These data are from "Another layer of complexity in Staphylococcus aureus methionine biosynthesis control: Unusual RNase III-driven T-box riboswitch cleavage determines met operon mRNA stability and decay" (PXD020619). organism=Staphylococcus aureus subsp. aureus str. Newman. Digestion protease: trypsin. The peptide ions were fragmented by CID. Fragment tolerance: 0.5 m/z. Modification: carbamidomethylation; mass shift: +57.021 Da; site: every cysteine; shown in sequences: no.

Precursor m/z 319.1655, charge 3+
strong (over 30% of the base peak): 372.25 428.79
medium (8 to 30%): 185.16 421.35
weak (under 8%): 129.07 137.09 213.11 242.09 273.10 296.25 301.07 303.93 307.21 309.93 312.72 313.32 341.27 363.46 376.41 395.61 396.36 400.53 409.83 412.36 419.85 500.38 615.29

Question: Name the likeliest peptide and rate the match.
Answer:
1. VLKSEQDH | 95%

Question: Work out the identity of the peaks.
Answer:
* 615.29 = y5
* 372.25 = y6^2
* 428.79 = y7^2
* 213.11 = b2
* 419.85 = y7-18^2
* 185.16 = a2

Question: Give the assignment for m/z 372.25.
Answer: m/z 372.25, ion y6^2, the last 6 residues (KSEQDH), charge 2+.